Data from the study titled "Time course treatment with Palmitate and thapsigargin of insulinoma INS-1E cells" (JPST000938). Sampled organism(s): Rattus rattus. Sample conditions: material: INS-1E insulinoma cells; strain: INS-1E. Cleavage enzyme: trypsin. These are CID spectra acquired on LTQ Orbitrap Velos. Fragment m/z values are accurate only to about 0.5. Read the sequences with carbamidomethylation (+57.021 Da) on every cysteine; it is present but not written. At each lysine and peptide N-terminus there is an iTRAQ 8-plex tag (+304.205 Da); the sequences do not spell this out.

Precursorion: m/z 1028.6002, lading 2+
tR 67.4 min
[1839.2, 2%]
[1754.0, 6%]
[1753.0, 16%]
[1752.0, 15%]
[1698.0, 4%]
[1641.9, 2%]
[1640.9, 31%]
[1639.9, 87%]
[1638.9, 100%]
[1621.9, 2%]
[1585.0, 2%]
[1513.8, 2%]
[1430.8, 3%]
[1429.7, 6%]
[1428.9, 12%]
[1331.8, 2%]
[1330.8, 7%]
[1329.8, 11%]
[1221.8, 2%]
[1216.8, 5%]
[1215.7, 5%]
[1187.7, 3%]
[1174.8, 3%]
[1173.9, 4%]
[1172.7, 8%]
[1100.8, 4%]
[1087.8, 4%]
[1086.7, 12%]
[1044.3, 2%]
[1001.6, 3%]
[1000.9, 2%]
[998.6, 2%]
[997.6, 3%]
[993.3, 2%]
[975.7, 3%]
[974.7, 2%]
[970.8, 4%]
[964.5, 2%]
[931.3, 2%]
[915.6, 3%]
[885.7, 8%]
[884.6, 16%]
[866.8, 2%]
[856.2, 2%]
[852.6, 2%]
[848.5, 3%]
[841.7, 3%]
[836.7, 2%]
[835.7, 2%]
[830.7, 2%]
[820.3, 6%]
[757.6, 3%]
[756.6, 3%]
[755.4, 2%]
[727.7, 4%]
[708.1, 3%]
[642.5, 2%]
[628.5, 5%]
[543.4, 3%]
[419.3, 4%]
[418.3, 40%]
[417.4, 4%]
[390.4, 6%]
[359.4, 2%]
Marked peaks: 359.4 -> y3 | 390.4 -> a1 | 418.3 -> b1 | 419.3 -> b1 M+1 | 543.4 -> y5 | 628.5 -> b3 | 642.5 -> y6 | 841.7 -> b5 | 884.6 -> y8 | 885.7 -> y8 M+1 | 970.8 -> b6 | 1086.7 -> y10 | 1087.8 -> y10 M+1 | 1172.7 -> b8 | 1173.9 -> b8 M+1 | 1215.7 -> y11 | 1216.8 -> y11 M+1 | 1329.8 -> y12 | 1330.8 -> y12 M+1 | 1428.9 -> y13 | 1429.7 -> y13 M+1 | 1513.8 -> b11 | 1585.0 -> b12 | 1621.9 -> y15-NH3 | 1638.9 -> y15 | 1639.9 -> y15 M+1 | 1698.0 -> b13
Putative peptide: LPIVNESDELVAIIAR
Probability correct: 0.99
Mods: only the fixed ones
Monoisotopic mass: 2055.1883 Da
Precursor mass error: -1.2 ppm
Explained intensity: 70%
Backbone bonds with an ion: 10 of 15
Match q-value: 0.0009
Neutral mass: 2055.186 Da
Order not fixed by the main ion series: P2-I3, S7-D8, E9-L10, I14-R16